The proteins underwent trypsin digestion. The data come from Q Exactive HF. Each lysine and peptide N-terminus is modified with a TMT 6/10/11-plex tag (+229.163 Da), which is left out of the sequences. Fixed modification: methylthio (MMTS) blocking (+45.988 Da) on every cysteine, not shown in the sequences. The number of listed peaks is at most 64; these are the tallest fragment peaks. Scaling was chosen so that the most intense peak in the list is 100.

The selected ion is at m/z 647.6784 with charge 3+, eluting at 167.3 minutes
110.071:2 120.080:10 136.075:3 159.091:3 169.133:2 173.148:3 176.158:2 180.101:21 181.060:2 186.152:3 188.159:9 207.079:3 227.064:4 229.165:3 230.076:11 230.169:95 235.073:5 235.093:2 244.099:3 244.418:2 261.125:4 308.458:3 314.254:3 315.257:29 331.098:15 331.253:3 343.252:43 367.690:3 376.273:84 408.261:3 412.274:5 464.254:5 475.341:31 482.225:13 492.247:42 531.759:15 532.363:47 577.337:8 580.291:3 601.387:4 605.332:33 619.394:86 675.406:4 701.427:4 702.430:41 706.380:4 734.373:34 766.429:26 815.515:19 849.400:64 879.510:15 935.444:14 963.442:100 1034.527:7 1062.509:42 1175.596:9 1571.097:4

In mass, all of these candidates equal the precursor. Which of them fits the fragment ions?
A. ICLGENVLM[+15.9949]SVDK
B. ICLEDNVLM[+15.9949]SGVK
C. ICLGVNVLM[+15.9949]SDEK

B

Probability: 99%
Assigned peaks: 963.442 b6 | 230.169 cleaved tag | 619.394 y4 | 376.273 y1 | 849.400 b5 | 532.363 y3 | 343.252 b1 | 1062.509 b7 | 492.247 b2 | 702.430 y5-CH4SO | 734.373 b4 | 605.332 b3 | 475.341 y2 | 315.257 a1 | 766.429 y5 | 815.515 y6-CH4SO | 879.510 y6 | 935.444 a6 | 230.076 internal DN | 1175.596 b8 | 577.337 a3 | 235.073 internal M[+15.9949]S | 464.254 a2 | 261.125 internal LM[+15.9949] | 706.380 a4 | 601.387 y4-H2O | 207.079 internal M[+15.9949]S-CO